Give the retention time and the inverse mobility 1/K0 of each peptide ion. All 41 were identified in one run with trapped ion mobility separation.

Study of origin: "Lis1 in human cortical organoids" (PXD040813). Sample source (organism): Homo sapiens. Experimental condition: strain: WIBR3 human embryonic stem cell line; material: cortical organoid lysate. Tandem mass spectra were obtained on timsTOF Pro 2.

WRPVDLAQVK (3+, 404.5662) RT 42.1 min; 1/K0 = 0.709
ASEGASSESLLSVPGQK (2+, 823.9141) RT 41.1 min; 1/K0 = 0.991
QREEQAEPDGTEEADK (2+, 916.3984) RT 7.6 min; 1/K0 = 1.026
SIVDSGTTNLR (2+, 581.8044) RT 27.6 min; 1/K0 = 0.866
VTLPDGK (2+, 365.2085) RT 16.0 min; 1/K0 = 0.688
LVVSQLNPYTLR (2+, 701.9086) RT 56.4 min; 1/K0 = 0.974
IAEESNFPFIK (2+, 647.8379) RT 55.2 min; 1/K0 = 0.897
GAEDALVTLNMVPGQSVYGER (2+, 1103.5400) RT 67.9 min; 1/K0 = 1.147
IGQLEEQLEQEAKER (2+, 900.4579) RT 42.4 min; 1/K0 = 1.122
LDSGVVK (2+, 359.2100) RT 10.5 min; 1/K0 = 0.687
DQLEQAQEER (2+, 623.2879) RT 13.6 min; 1/K0 = 0.866
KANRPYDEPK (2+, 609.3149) RT 3.5 min; 1/K0 = 0.884
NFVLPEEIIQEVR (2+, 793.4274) RT 76.7 min; 1/K0 = 1.007
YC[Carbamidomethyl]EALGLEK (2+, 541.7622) RT 58.4 min; 1/K0 = 0.865
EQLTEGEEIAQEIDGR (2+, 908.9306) RT 53.4 min; 1/K0 = 1.051
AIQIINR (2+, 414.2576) RT 23.8 min; 1/K0 = 0.753
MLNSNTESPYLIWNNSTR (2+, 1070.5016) RT 59.7 min; 1/K0 = 1.139
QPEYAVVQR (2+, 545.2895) RT 19.9 min; 1/K0 = 0.852
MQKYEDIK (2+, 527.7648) RT 9.5 min; 1/K0 = 0.850
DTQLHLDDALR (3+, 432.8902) RT 41.9 min; 1/K0 = 0.726
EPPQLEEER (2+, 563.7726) RT 17.0 min; 1/K0 = 0.861
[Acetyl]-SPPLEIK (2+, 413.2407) RT 27.9 min; 1/K0 = 0.761
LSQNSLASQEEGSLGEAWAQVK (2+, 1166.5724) RT 59.9 min; 1/K0 = 1.187
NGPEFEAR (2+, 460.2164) RT 13.1 min; 1/K0 = 0.762
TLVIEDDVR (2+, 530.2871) RT 36.3 min; 1/K0 = 0.844
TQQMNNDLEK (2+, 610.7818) RT 10.2 min; 1/K0 = 0.888
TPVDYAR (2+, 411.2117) RT 11.8 min; 1/K0 = 0.762
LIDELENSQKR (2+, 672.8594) RT 22.2 min; 1/K0 = 0.948
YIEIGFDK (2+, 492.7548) RT 44.5 min; 1/K0 = 0.793
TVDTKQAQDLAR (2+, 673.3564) RT 15.5 min; 1/K0 = 0.975
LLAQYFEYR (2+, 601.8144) RT 53.4 min; 1/K0 = 0.899
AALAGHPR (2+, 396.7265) RT 2.2 min; 1/K0 = 0.740
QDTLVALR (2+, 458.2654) RT 32.3 min; 1/K0 = 0.784
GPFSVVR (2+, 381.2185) RT 27.0 min; 1/K0 = 0.722
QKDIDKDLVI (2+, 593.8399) RT 36.2 min; 1/K0 = 0.876
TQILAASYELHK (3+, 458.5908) RT 35.1 min; 1/K0 = 0.762
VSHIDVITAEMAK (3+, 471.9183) RT 40.0 min; 1/K0 = 0.754
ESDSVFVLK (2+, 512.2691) RT 42.6 min; 1/K0 = 0.818
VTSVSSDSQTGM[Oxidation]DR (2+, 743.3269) RT 8.4 min; 1/K0 = 0.930
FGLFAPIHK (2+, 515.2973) RT 46.3 min; 1/K0 = 0.825
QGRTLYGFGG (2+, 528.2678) RT 34.3 min; 1/K0 = 0.836